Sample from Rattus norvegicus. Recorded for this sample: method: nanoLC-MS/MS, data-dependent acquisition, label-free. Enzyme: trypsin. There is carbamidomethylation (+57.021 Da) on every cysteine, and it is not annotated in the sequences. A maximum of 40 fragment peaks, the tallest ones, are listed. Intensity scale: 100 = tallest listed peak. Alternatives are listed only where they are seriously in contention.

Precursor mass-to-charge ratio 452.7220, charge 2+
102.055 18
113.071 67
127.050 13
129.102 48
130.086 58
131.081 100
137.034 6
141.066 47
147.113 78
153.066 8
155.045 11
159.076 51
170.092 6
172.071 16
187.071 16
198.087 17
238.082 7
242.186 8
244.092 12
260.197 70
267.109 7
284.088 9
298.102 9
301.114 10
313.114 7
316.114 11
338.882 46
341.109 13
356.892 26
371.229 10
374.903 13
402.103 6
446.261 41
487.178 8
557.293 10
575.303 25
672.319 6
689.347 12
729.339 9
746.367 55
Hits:
- GTGNEGQ(+0.98)LK (98%)
Mods: deamidation on Q7 | Theoretical neutral mass: 903.4298 Da | Precursor mass error: -0.4 ppm | Share of listed intensity explained: 75% | From protein: Beta-glucuronidase (Gusb, P06760) | Taxon: Rattus norvegicus | Observed mass: 903.429 Da | Order not fixed by the main ion series: G1-T2, G6-Q7
Fragment ions:
a2: 131.081
y1: 147.113
y2: 260.197
y1-NH3: 130.086
y7: 746.367
b2: 159.076
y1-H2O: 129.102
b2-H2O: 141.066
y4: 446.261
y5: 575.303
imm. E: 102.055
b3-H2O: 198.087
int. GN: 172.071
int. EG: 187.071
int. NE: 244.092
y6: 689.347
int. EGQ(+0.98): 316.114
y3-H2O: 371.229
y5-H2O: 557.293
int. GNE: 301.114
int. EGQ(+0.98)-H2O: 298.102
y7-NH3: 729.339
y2-H2O: 242.186
b4-NH3: 313.114
y6-NH3: 672.319